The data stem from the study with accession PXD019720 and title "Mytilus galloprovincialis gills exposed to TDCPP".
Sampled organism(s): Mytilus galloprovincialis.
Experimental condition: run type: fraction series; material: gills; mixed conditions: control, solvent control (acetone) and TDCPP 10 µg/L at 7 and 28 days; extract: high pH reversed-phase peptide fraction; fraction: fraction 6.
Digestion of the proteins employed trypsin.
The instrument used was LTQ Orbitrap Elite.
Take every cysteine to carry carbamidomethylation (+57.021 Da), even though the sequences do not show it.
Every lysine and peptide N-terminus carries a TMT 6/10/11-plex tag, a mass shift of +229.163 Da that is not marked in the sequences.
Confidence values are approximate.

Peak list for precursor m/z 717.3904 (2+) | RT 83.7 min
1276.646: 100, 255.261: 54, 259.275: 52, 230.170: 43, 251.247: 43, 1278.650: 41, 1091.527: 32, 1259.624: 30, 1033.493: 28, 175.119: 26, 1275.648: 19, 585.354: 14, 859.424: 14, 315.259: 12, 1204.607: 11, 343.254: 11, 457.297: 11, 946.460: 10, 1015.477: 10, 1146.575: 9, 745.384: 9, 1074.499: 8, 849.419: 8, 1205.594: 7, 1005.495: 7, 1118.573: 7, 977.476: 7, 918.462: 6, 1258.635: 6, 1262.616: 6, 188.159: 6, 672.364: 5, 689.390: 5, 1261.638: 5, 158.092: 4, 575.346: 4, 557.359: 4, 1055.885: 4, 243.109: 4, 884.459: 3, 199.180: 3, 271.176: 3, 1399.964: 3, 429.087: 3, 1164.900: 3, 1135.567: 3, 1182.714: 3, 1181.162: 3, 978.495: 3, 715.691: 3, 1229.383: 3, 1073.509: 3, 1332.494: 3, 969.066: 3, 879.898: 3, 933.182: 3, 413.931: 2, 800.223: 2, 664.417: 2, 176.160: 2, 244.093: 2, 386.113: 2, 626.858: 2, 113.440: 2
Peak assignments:
- 175.119: y1 +R
- 575.346: y5
- 689.390: y6 +N
- 849.419: y7 +C
- 977.476: y8 +Q
- 1091.527: y9 +N
- 343.254: b1 +L
- 457.297: b2 +N
- 585.354: b3 +Q
- 745.384: b4 +C
- 859.424: b5 +N
- 946.460: b6 +S
- 1033.493: b7 +S
- 1146.575: b8 +L
- 158.092: y1-NH3
- 271.176: y2-NH3
- 672.364: y6-NH3
- 1073.509: y9-H2O
- 1074.499: y9-NH3
- 1015.477: b7-H2O
- 315.259: a1
- 557.359: a3
- 918.462: a6
- 1005.495: a7
- 1118.573: a8
- 230.170: whole tag
Hits:
1. LNQCNSSLIR	99%
Mods: only the fixed ones
Molecular formula: C56[13C]4H105N18[15N]O19S
Calculated mass: 1432.7659 Da
Precursor mass error: +0.2 ppm
Share of listed intensity explained: 40%
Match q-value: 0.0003
Species: Mytilus galloprovincialis
Order taken from the database: none